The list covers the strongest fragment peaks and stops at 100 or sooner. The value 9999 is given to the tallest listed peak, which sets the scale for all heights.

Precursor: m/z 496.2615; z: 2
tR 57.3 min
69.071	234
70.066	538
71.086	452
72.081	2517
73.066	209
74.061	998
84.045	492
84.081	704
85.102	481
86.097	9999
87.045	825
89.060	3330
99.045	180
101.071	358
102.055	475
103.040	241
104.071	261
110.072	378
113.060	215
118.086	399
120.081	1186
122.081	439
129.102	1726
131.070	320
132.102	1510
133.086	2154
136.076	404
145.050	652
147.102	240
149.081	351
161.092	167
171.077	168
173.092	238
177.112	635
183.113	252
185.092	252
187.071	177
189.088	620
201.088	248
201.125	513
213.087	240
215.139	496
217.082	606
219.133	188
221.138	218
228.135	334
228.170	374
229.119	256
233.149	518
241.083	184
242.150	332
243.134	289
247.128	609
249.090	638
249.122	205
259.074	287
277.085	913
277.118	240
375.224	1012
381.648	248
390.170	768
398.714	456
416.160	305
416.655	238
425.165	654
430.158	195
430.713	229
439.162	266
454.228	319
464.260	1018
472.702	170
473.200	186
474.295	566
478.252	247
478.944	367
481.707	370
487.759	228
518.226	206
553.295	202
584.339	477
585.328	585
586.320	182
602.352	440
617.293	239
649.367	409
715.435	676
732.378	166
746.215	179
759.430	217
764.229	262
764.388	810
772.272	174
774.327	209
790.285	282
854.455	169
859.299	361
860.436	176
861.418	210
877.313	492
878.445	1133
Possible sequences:
1. M[+15.9949]EIQVKDL [confident, 99%]
Error: +2.9 ppm
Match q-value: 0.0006
Source protein: Nucleoprotein TPR (TPR, P12270)
Species: Homo sapiens
Explained peaks:
72.081  Imm-V
84.045  Imm-E-H2O
84.081  Imm-K-NH3
86.097  Imm-L/I
101.071  Imm-Q
102.055  Imm-E
132.102  y1
213.087  b2-CH4SO
229.119  y2-H2O
247.128  y2
249.090  a2
259.074  b2-H2O
277.085  b2
375.224  y3
390.170  b3
430.713  b7²⁺
454.228  b4-CH4SO
464.260  parent-CH4SO²⁺
474.295  y4
518.226  b4
553.295  b5-CH4SO
584.339  y5-H2O
585.328  y5-NH3
602.352  y5
617.293  b5
715.435  y6

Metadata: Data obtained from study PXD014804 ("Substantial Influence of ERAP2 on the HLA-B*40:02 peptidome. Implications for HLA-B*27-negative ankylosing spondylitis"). Origin (species): Homo sapiens. Experimental condition: strain: HMy2.C1R transfected with HLA-B*40:02; material: B lymphoblastoid cells; extract: HLA class I-bound peptides (W6/32 immunoaffinity, acid elution). Take into account that no protease digestion was applied to these peptides. Instrument used: Q Exactive. Fragmentation used: HCD.